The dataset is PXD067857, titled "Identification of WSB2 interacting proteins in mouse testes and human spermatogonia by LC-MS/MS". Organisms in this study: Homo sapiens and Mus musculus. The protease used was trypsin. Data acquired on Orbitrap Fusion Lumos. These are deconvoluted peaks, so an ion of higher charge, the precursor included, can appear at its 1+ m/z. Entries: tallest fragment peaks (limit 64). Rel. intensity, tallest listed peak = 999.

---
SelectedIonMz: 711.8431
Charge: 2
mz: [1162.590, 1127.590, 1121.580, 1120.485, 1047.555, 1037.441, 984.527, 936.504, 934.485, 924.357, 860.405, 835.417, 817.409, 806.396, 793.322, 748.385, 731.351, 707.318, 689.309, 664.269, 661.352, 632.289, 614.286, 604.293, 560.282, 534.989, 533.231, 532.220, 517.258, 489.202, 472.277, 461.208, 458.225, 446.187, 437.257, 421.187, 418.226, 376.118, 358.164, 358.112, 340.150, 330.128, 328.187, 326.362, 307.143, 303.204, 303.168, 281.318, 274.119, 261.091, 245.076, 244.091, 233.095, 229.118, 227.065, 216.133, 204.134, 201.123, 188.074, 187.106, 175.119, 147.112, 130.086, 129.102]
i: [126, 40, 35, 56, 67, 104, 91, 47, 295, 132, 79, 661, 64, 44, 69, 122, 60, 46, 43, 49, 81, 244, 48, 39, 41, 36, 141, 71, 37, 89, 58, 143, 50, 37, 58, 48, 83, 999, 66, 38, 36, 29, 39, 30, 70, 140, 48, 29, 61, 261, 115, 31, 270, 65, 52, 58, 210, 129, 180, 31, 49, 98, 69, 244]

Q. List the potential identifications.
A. MEDLVSSKDDVGK
Conf.: almost certain

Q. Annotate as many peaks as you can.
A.
  129.102 y1-H2O
  130.086 y1-NH3
  147.112 y1
  187.106 y2-NH3
  201.123 int(DL-CO)
  204.134 y2
  216.133 int(SK)
  227.065 int(ED-H2O)
  229.118 int(DL)
  233.095 a2
  245.076 int(ED)
  261.091 b2
  303.168 int(SSK)
  303.204 y3
  328.187 int(DLV)
  330.128 int(DDV)
  340.150 int(EDL-H2O)
  358.164 int(EDL)
  376.118 b3
  418.226 y4
  446.187 int(SKDD)
  458.225 int(KDDV)
  461.208 a4
  489.202 b4
  661.352 y6
  731.351 y7-NH3
  748.385 y7
  817.409 y8-H2O
  835.417 y8
  934.485 y9
  1120.485 b10
  1162.590 y11

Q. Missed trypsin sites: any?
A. 1 found, after K8.

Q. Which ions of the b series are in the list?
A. b2, b3, b4 and b10.

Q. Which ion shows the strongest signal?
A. The annotation at m/z 376.118 is b3, which stands for the first 3 residues (MED), charge 1+.